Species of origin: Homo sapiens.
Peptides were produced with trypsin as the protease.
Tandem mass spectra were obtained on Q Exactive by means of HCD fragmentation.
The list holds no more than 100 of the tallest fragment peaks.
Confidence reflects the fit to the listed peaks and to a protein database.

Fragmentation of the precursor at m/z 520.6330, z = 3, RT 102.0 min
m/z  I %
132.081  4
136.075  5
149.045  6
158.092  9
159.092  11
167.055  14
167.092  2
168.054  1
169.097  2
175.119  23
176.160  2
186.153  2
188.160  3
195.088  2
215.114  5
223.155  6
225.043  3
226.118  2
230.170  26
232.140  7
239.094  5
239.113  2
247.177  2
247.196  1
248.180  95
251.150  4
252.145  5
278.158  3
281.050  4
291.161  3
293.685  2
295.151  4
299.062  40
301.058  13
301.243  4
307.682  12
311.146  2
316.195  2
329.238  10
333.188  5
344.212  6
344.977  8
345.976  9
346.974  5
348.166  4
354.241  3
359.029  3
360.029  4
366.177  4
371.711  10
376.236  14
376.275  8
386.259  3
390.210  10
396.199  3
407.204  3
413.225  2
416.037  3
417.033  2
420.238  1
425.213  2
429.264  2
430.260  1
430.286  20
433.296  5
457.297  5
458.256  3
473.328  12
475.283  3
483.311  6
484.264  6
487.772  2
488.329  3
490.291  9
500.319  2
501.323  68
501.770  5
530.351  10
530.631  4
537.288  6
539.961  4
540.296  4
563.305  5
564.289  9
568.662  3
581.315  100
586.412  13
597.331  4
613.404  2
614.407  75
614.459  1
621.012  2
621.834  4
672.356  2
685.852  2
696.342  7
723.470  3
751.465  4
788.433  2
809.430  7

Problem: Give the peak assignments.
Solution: {"y1-NH3": 158.092, "int. PA": 169.097, "y1": 175.119, "int. IH-CO": 223.155, "tag ion": 230.170, "int. TH": 239.113, "int. IH": 251.150, "y5++": 291.161, "y2-NH3": 295.151, "a1": 301.243, "b1": 329.238, "int. HID": 366.177, "b5++": 376.236, "y3-NH3": 396.199, "int. PATH": 407.204, "y3": 413.225, "b2": 430.286, "a3": 473.328, "b3-H2O": 483.311, "y4": 484.264, "b7++": 490.291, "b3": 501.323, "y5-H2O": 563.305, "y5-NH3": 564.289, "y5": 581.315, "a4": 586.412, "b4": 614.407, "y6": 696.342, "a5": 723.470, "b5": 751.465, "y7": 809.430}

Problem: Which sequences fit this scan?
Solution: (+229.16)-VTAIHIDPATHR (confidence 99%)